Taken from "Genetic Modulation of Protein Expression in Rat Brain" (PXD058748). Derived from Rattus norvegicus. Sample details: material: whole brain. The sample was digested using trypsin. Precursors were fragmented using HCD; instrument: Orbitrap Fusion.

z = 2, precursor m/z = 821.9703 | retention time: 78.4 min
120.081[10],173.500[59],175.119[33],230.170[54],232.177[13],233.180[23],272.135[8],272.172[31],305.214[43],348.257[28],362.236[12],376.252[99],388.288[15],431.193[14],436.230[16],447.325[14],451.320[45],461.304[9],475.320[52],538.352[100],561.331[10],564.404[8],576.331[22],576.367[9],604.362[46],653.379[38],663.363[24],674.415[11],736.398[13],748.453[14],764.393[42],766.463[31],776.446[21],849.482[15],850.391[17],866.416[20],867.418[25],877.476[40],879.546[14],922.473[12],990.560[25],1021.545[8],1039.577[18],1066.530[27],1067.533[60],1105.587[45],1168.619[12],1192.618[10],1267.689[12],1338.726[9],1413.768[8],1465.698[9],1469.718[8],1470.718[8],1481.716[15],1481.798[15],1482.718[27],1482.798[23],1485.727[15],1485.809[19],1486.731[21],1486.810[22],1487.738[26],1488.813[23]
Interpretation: (tmtpro)-AVEC(cam)LLDSK(tmtpro)
Certainty: firm
Calculated monoisotopic mass: 1641.9257 Da; Precursor mass error: +0.2 ppm; Bonds covered: 8 of 8; Stretches of unproven order: none
Assignments: 538.352 (y2), 376.252 (b1), 475.320 (b2), 604.362 (b3), 1105.587 (b7), 451.320 (y1), 305.214 (intact tag), 764.393 (b4), 877.476 (b5), 653.379 (y3), 766.463 (y4), 348.257 (a1), 990.560 (b6), 1039.577 (y6), 849.482 (a5), 447.325 (a2), 748.453 (y4-18), 879.546 (y5), 736.398 (a4), 1267.689 (y8), 1168.619 (y7), 1192.618 (b8), 576.367 (a3)
Probably mixed in: (tmtpro)-GVDSIPGFEFNR (2+), giving 175.119 (y1), 436.230 (y3), 461.304 (b2), 576.331 (b3), 663.363 (b4), 776.446 (b5), 866.416 (y7), 1066.530 (y9)